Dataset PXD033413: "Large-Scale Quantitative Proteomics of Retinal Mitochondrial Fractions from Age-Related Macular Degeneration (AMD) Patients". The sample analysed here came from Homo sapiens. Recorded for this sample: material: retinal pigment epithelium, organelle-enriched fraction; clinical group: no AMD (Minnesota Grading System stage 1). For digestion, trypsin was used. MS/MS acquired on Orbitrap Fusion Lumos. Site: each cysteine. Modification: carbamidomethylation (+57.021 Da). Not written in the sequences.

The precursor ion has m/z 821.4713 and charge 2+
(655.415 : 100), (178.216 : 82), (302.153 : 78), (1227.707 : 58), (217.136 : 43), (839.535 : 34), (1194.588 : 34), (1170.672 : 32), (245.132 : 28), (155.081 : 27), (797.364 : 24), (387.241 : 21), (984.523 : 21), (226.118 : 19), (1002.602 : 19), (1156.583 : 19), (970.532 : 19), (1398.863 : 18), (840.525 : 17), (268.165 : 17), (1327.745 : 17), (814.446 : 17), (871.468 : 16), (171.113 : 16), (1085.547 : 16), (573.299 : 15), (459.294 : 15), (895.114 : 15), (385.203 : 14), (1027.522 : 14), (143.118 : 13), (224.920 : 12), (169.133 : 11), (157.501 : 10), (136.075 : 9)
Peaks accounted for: y6 = 655.42; b3 = 302.15; y12 = 1227.71; a2 = 217.14; y8 = 839.54; y11 = 1170.67; b2 = 245.13; internal GP = 155.08; internal GPA = 226.12; y9 = 1002.60; internal IGP = 268.17; internal GI = 171.11; y4 = 459.29; internal GI-CO = 143.12; immonium Y = 136.08
Hits:
#1 IMGIGPAYAIPVALQK | high
Molecular formula: C77H128N18O19S
Theoretical neutral mass: 1640.9324 Da
Mass error: -2.6 ppm
Explained intensity: 55%
Bonds covered: 8 of 15
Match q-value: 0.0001
Taxon: Homo sapiens
Precursor neutral mass: 1640.928 Da
Cleavage: one end was not made by the enzyme
Residues whose order the peaks leave open: I1-M2, P6-A7, A9-I10, P11-V12, A13-K16